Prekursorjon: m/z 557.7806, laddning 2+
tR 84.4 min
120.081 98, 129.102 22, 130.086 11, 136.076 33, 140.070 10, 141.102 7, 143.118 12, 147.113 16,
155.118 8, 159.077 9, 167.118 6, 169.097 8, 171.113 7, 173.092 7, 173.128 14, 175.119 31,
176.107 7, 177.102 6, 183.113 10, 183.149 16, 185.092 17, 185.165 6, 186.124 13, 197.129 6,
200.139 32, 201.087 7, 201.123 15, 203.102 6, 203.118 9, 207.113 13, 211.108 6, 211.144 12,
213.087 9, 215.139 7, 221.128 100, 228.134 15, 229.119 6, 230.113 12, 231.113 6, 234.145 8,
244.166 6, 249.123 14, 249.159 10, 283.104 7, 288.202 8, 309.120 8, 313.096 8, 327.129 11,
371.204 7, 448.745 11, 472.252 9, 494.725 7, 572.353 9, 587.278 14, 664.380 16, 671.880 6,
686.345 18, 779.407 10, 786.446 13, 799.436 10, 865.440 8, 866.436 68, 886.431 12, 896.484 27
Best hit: TFSDTLQFR (confidence 0.98)
Modifications: none; Formula: C50H75N13O16; Bond coverage: 4 of 8; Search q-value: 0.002; Source protein: Unconventional myosin-If (MYO1F, O00160); Protein's organism: Homo sapiens; Peptide ends: one end was not made by the enzyme; Residues the ladder does not order: T1-F2, T5-F8
Interpreted peaks: a2+ 221.13; imm F 120.08; y7+ 866.44; y1+ 175.12; y5+ 664.38; b2+ 249.12; y6+ 779.41; b2-H2O+ 231.11

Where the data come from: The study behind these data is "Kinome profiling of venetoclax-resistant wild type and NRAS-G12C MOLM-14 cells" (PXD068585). This one is from Homo sapiens. Proteins were cut into peptides with trypsin. The measurements used Q Exactive HF as the mass spectrometer and HCD for fragmentation.